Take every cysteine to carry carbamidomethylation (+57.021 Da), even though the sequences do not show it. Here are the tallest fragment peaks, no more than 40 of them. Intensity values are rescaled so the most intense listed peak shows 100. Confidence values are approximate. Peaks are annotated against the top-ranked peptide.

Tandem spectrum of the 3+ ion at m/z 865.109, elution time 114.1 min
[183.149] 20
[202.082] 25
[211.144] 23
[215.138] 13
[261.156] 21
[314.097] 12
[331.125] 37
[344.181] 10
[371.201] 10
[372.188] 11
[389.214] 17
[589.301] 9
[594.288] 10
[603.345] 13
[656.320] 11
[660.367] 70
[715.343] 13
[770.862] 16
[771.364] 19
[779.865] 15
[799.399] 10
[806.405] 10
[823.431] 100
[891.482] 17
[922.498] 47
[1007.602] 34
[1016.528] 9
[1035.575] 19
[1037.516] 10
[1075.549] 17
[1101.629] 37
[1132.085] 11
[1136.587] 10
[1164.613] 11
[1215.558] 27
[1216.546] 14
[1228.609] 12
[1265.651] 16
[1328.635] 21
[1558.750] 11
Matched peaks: {"y2": 261.156, "y3": 389.214, "y5": 603.345, "y6": 660.367, "y7": 823.431, "y8": 922.498, "y9": 1035.575, "y10": 1164.613, "y11": 1265.651, "y19++": 1075.549, "y20++": 1132.085, "b2": 202.082, "b3": 331.125, "b11": 1215.558, "b12": 1328.635, "b13++": 715.343, "b14": 1558.750, "b14++": 779.865, "y3-H2O": 371.201, "y3-NH3": 372.188, "y7-NH3": 806.405, "b3-NH3": 314.097, "b12-NH3++": 656.320, "b14-H2O++": 770.862, "b14-NH3++": 771.364, "b19-H2O++": 1037.516, "internal-LT": 215.138, "internal-LTE": 344.181}
Shortlist:
* SNELSDQDRGLLTELVYGTLQNK, probability 0.99
Mods: none | Theoretical neutral mass: 2592.3031 Da | Backbone bonds with an ion: 13 of 22 | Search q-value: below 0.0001 | Species: Bacillus atrophaeus | Measured neutral mass: 2592.305 Da | Residues the ladder does not order: S1-N2, S5-L11, T19-L20, N22-K23

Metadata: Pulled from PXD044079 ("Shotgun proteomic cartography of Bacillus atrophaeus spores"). Source organism: Bacillus atrophaeus ATCC 9372. Sample details: strain: ATCC 9372; material: spores; extract: SDS-PAGE single band, trypsin digest. Proteins were subjected to digestion with trypsin. Instrument for these spectra: Q Exactive HF.